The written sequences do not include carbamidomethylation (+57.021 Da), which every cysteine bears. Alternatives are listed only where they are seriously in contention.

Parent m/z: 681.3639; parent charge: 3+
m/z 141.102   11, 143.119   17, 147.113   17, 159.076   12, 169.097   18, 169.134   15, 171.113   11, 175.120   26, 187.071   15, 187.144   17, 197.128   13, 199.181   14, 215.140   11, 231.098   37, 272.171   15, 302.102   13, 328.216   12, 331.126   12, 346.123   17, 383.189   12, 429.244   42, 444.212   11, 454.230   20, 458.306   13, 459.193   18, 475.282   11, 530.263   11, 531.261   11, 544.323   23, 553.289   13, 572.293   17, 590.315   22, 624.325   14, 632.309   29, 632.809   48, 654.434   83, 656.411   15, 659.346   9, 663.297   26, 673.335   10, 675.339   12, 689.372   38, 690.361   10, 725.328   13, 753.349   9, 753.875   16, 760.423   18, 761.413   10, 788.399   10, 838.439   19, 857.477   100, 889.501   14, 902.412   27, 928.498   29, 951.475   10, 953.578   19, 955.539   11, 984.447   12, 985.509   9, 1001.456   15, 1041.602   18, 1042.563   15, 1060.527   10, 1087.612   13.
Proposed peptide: ANCIITNDVLAPAVDAVASK
Posterior probability: 99%
Modified residues: only the fixed ones
Molecular formula: C87H148N24O30S
Calculated monoisotopic mass: 2041.0514 Da
Precursor mass error: +9.0 ppm
Cleavages seen: 13 of 19
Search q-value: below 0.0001
Precursor neutral mass: 2041.070 Da
Order taken from the database: A1-C3, N7-D8, A16-S19
Peaks accounted for: y1 at 147.113, internal-TND at 331.126, b3 at 346.123, y9++ at 429.244, internal-ITND at 444.212, internal-PAVDA at 454.230, b4 at 459.193, y5 at 475.282, b5 at 572.293, y6 at 590.315, b6 at 673.335, y7 at 689.372, y8 at 760.423, y9 at 857.477, b8 at 902.412, y10 at 928.498, b9-NH3 at 984.447, b9 at 1001.456, y11 at 1041.602

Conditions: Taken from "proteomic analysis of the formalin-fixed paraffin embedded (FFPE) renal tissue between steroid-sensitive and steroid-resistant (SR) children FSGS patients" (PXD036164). In terms of species, the sample is from Homo sapiens. Sample details: material: kidney biopsy, formalin-fixed paraffin-embedded; clinical group: focal segmental glomerulosclerosis (children). The sample was digested using trypsin. Acquisition details: instrument Q Exactive HF, fragmentation HCD.